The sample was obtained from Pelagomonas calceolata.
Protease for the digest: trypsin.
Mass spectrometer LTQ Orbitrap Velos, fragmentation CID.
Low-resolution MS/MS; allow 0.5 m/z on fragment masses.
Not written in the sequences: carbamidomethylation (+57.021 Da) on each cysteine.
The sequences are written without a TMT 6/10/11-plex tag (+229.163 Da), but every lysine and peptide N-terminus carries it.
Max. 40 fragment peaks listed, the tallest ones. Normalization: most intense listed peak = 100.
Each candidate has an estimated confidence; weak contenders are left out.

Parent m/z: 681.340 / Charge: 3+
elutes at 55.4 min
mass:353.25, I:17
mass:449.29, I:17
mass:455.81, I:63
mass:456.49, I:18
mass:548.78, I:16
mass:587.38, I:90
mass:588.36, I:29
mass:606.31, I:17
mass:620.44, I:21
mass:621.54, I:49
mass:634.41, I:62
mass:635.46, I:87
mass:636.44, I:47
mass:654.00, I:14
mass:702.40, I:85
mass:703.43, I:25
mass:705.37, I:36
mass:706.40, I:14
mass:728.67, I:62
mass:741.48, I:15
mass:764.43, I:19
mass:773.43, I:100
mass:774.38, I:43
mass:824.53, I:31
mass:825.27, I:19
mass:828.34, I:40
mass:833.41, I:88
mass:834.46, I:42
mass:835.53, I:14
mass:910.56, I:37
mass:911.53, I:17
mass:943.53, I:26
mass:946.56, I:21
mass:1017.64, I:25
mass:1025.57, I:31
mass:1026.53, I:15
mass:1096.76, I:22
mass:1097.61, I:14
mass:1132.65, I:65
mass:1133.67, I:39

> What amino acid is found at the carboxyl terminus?
That is arginine (R).

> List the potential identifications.
1) SWMAQIADHADAQVNR, almost certain

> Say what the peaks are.
773.43: y7
587.38: y5
833.41: b5
635.46: b9^2
702.40: y6
1132.65: b8
455.81: y8^2
634.41: b3
728.67: b11^2
774.38: y7 iso1
834.46: b5 iso1
828.34: b13^2
1133.67: b8 iso1
910.56: y8
1025.57: y9
588.36: y5 iso1
703.43: y6 iso1
1017.64: b7
946.56: b6
353.25: b4^2
606.31: a3
911.53: y8 iso1
548.78: y10^2
1026.53: y9 iso1